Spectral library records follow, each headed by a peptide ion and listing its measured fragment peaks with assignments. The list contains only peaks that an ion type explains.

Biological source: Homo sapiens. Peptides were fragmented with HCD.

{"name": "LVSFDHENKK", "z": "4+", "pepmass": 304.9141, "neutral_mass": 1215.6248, "peaks": [[110.072, 16, "H immonium"], [120.081, 38, "F immonium"], [129.103, 63, "y(1)-H2O"], [130.087, 29, "y(1)-NH3"], [147.114, 35, "y(1)"], [159.114, 15, "int. VS-CO"], [185.165, 42, "a(2)"], [187.108, 4, "int. VS"], [207.114, 100, "int. SF-CO"], [213.161, 5, "b(2)"], [235.108, 19, "int. SF"], [253.094, 16, "int. DH"], [263.105, 5, "int. FD"], [267.110, 6, "int. HE"], [319.175, 4, "y(5)-H2O²⁺"], [328.181, 49, "y(5)²⁺"], [376.691, 8, "y(6)-H2O²⁺"], [377.183, 7, "y(6)-NH3²⁺"], [382.141, 7, "int. DHE"], [385.696, 43, "y(6)²⁺"], [389.252, 6, "y(3)"], [400.162, 7, "int. FDH"], [450.223, 19, "y(7)-H2O²⁺"], [450.718, 5, "y(7)-NH3²⁺"], [459.230, 38, "y(7)²⁺"], [493.740, 17, "y(8)-H2O²⁺"], [500.286, 6, "y(4)-H2O"], [502.746, 83, "y(8)²⁺"], [518.296, 18, "y(4)"], [527.257, 5, "b(9)-NH3²⁺"], [655.355, 23, "y(5)"], [770.378, 29, "y(6)"]]}
Reliability: 99%

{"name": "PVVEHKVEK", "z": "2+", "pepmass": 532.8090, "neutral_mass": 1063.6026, "peaks": [[110.072, 6, "H immonium"], [129.102, 17, "y(1)-H2O"], [130.086, 7, "y(1)-NH3"], [147.113, 13, "y(1)"], [169.134, 100, "a(2)"], [171.149, 3, "int. VV-CO"], [197.129, 65, "b(2)"], [199.146, 1, "int. VV"], [201.123, 2, "int. VE-CO"], [229.118, 3, "int. VE"], [249.098, 3, "int. EH-H2O"], [258.145, 10, "y(2)-H2O"], [266.161, 12, "int. HK"], [267.109, 4, "int. EH"], [276.155, 10, "y(2)"], [296.197, 10, "b(3)"], [357.213, 1, "y(3)-H2O"], [365.230, 4, "int. HKV"], [366.177, 6, "int. VEH"], [375.224, 8, "y(3)"], [377.192, 2, "int. EHK-H2O"], [395.202, 4, "int. EHK"], [397.245, 2, "a(4)"], [425.240, 7, "b(4)"], [434.749, 1, "y(7)²⁺"], [465.247, 1, "int. VVEH"], [484.281, 1, "y(8)²⁺"], [485.309, 2, "y(4)-H2O"], [494.273, 20, "int. VEHK"], [503.319, 11, "y(4)"], [562.298, 6, "b(5)"], [622.369, 3, "y(5)-H2O"], [640.378, 22, "y(5)"], [690.397, 8, "b(6)"], [751.410, 6, "y(6)-H2O"], [769.420, 24, "y(6)"], [771.447, 6, "b(7)-H2O"], [850.478, 5, "y(7)-H2O"], [868.489, 68, "y(7)"], [918.504, 8, "b(8)"], [949.542, 1, "y(8)-H2O"], [967.557, 17, "y(8)"]]}
Reliability: 99%

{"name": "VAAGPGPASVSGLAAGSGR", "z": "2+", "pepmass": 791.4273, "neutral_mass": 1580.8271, "peaks": [[155.084, 2, "int. GP"], [171.114, 9, "b(2)"], [175.121, 2, "y(1)"], [299.175, 3, "b(4)"], [323.173, 10, "int. PGPA"], [376.196, 10, "y(4)"], [435.236, 3, "b(6)-H2O"], [447.235, 13, "y(5)"], [518.272, 12, "y(6)"], [565.305, 17, "y(13)²⁺"], [593.819, 5, "y(14)²⁺"], [594.320, 5, "y(14)²⁺ 13C"], [631.364, 3, "y(7)"], [633.337, 4, "y(15)-H2O²⁺"], [642.345, 100, "y(15)²⁺"], [661.840, 4, "y(16)-H2O²⁺"], [662.352, 5, "y(16)-NH3²⁺"], [670.854, 44, "y(16)²⁺"], [688.376, 14, "y(8)"], [697.369, 4, "y(17)-H2O²⁺"], [706.375, 26, "y(17)²⁺"], [741.892, 4, "y(18)²⁺"], [775.412, 44, "y(9)"], [782.427, 6, "precursor-H2O²⁺"], [782.926, 17, "precursor-NH3²⁺"], [874.478, 16, "y(10)"], [961.513, 31, "y(11)"], [1032.547, 5, "y(12)"], [1129.604, 40, "y(13)"], [1186.633, 19, "y(14)"], [1283.687, 15, "y(15)"]]}
Reliability: 99%